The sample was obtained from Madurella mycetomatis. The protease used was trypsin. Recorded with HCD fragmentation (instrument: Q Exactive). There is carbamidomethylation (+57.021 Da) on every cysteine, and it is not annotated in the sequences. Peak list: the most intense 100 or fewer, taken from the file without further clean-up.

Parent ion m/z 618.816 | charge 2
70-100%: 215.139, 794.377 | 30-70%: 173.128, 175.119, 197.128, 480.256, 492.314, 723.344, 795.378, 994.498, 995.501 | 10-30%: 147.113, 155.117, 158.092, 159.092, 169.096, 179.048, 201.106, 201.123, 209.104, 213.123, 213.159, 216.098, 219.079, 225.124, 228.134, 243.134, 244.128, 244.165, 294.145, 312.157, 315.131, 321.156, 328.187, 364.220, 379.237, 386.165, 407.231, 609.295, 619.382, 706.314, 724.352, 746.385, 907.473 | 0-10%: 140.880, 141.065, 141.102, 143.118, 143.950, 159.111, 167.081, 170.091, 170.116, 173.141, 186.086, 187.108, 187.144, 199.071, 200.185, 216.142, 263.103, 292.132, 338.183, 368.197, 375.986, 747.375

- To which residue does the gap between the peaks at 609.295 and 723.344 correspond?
  The spacing of 114.049 matches asparagine (N), whose residue mass is 114.043.

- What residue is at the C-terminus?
  Arginine (R).

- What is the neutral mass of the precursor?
  The neutral mass is 1235.617 Da, from (m/z − 1.00728) × 2.

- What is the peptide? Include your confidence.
  ELSIANEAAYR
Assignment confidence: 99%

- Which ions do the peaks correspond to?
  - y1-NH3, 158.09
- int(LS-CO), 173.13
- y1, 175.12
- int(AN), 186.09
- int(LS), 201.12
- a2, 215.14
- a2 13C, 216.14
- b2-H2O, 225.12
- b2, 243.13
- b3-H2O, 312.16
- int(ANE), 315.13
- y2-NH3, 321.16
- y2, 338.18
- int(ANEA), 386.17
- y4, 480.26
- y5, 609.30
- y6-NH3, 706.31
- y6, 723.34
- y6 13C, 724.35
- y7, 794.38
- y7 13C, 795.38
- y8, 907.47
- y9, 994.50
- y9 13C, 995.50